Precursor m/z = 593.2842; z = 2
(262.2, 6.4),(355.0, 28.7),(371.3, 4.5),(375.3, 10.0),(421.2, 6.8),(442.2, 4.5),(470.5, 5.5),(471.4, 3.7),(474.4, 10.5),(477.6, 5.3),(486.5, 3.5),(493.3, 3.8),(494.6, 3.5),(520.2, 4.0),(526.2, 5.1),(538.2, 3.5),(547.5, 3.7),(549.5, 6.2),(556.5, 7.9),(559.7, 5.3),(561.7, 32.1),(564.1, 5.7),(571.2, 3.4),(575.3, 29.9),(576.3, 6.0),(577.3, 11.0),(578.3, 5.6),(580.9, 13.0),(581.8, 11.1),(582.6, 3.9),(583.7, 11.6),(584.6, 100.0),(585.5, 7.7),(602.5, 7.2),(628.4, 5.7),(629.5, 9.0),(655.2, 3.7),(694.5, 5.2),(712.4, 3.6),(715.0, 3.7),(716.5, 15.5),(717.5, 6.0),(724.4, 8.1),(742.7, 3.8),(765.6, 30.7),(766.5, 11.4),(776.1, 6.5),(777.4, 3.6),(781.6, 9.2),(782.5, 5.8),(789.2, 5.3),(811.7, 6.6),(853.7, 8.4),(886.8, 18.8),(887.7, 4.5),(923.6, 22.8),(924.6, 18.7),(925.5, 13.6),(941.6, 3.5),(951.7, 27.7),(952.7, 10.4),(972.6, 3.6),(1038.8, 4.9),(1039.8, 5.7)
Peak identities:
375.3,y3
474.4,y4
602.5,y5
765.6,y6
951.7,y7
1038.8,y8
421.2,b3
712.4,b5
811.7,b6
1039.8,b8
694.5,b5-H2O
584.6,parent-H2O++
766.5,y6 M+1
952.7,y7 M+1
Potential peptides:
1. M(ox)SWYQVLDK (high)
Formula: C54H80N12O16S
Mass error: +0.2 ppm
Intensity explained: 36%
From protein: 4Fe-4S ferredoxin-type domain-containing protein (SELMODRAFT_422906, D8SJY1)
Position in protein: 51-59
Measured neutral mass: 1184.554 Da
Order taken from the database: L7-D8

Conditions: Sample organism: Selaginella moellendorffii. Protein digestion was performed with trypsin. Which instrument? Orbitrap Fusion Lumos. Fragment tolerance: 0.5 m/z.